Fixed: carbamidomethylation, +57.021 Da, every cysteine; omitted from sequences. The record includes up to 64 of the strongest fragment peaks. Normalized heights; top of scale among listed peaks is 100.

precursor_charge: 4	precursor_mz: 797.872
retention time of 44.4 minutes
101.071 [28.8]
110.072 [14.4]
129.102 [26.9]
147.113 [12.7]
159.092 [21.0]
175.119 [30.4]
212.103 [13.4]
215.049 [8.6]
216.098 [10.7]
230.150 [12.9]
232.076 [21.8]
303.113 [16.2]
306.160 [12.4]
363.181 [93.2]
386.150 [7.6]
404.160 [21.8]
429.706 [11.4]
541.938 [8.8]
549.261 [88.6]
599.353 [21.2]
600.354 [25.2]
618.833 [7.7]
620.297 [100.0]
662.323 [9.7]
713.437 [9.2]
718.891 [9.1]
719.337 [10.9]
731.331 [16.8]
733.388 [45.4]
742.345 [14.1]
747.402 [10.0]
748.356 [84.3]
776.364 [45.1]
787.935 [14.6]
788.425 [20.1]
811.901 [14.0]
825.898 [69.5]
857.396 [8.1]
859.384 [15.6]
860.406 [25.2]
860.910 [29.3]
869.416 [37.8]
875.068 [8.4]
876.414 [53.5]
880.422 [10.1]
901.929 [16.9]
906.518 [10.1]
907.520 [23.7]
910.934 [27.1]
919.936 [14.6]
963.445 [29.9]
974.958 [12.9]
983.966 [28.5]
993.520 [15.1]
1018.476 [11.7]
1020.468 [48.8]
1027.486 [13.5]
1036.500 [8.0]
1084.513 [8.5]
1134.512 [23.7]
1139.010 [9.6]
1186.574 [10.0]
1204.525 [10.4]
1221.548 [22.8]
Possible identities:
  ACATKPEELSVHNNVSTQSNGSQQAWGMR picked at isotope +1 (confidence 0.90)
PTMs: only the fixed ones
Molecular formula: C130H207N43O47S2
Bond coverage: 21 of 28
Taxon: Homo sapiens
Annotation: 620.297 y_5; 363.181 y_3; 549.261 y_4; 748.356 y_6; 825.898 b_15++; 876.414 y_7; 1020.468 y_9; 776.364 b_14++; 869.416 b_16++; 175.119 y_1; 963.445 y_8; 860.910 b_16-NH3++; 101.071 immonium Q; 983.966 b_18++; 910.934 b_17-H2O++; 860.406 b_16-H2O++; 1134.512 y_10; 1221.548 y_11; 404.160 b_4; 232.076 b_2; 159.092 immonium W; 731.331 y_6-NH3; 303.113 b_3; 859.384 y_7-NH3; 919.936 b_17++; 110.072 immonium H; 742.345 b_21+++; 1027.486 b_19++; 230.150 internal TK; 974.958 b_18-H2O++; 306.160 y_2; 1018.476 b_19-H2O++; 719.337 b_13++; 216.098 internal QS; 1204.525 y_11-NH3; 1186.574 b_11; 662.323 b_12++; 1084.513 b_20++; 386.150 b_4-H2O

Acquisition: The sample originates from Homo sapiens. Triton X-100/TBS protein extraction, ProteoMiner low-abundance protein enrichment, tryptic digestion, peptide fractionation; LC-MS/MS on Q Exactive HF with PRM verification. Conditions of this sample: material: kidney tissue; method: LC-MS/MS, Q Exactive HF. Proteins were digested with trypsin. MS2 fragmentation method: HCD.